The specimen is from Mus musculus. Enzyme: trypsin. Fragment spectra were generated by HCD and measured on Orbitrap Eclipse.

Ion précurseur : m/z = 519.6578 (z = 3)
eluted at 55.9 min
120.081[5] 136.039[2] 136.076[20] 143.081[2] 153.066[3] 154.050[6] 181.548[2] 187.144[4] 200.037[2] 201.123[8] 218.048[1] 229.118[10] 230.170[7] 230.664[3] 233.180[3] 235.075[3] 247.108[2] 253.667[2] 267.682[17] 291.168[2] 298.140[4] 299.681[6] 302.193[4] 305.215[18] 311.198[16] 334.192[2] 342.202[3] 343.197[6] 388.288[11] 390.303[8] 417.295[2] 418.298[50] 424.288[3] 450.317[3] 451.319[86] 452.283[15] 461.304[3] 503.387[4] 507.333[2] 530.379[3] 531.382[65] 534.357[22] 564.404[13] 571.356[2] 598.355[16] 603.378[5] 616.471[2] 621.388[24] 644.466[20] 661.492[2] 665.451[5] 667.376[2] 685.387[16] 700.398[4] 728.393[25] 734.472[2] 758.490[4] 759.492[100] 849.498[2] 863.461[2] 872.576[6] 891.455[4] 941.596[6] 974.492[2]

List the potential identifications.
  (tmtpro)-LILDLSM(ox)K(tmtpro) | very strong

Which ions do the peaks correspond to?
451.32: y1, 598.36: y2, 299.68: y2^2+, 685.39: y3, 343.20: y3^2+, 418.30: b1, 531.38: b2, 644.47: b3, 759.49: b4, 872.58: b5, 534.36: y2-CH4SO, 267.68: y2-CH4SO^2+, 291.17: y2-NH3^2+, 621.39: y3-CH4SO, 667.38: y3-H2O, 311.20: y3-CH4SO^2+, 334.19: y3-H2O^2+, 734.47: y4-CH4SO, 849.50: y5-CH4SO, 941.60: b6-H2O, 390.30: a1, 503.39: a2, 616.47: a3, 201.12: int(LS), 229.12: int(LD), 235.08: int(SM(ox)), 342.20: int(ILD), 305.22: intact tag

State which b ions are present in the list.
b1, b2, b3, b4 and b5.

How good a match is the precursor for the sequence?
Calculated m/z: 519.6574; error: +0.7 ppm.

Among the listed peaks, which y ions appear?
y1, y2 and y3.